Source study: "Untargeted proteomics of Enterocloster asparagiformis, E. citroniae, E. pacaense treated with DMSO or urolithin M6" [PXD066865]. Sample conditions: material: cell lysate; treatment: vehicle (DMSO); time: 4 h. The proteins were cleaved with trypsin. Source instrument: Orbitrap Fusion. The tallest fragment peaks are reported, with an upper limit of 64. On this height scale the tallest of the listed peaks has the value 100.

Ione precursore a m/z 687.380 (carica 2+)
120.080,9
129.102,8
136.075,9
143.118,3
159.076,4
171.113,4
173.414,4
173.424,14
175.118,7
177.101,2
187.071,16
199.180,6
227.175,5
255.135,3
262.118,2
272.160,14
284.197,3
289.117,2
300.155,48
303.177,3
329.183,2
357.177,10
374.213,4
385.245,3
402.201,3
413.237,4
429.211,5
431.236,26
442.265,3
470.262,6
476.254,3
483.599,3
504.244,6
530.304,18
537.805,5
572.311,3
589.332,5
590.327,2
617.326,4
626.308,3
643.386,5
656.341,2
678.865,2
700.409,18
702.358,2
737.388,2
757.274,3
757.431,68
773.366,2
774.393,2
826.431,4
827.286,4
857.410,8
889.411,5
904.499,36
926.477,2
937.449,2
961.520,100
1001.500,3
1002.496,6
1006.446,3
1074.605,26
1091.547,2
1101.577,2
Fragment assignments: {"y1": 175.118, "y2": 303.177, "y3": 374.213, "y4": 431.236, "y5": 530.304, "y6": 643.386, "y7": 700.409, "y8": 757.431, "y9": 904.499, "y10": 961.520, "y11": 1074.605, "y11(2+)": 537.805, "b2": 187.071, "b3": 300.155, "b4": 413.237, "b5": 470.262, "b6": 617.326, "b7-18": 656.341, "a2": 159.076, "a3": 272.160, "a4": 385.245, "a5": 442.265, "a6": 589.332, "precursor-17(2+)": 678.865, "LG-28 internal": 143.118, "LG internal": 171.113, "IL-28 internal": 199.180, "IL internal": 227.175, "GFG internal": 262.118, "ILG internal": 284.197, "imm(F)": 120.080}
Peptide candidates:
1) GEILGFGGLVGAQR, 99%
PTMs: none | Share of listed intensity explained: 77%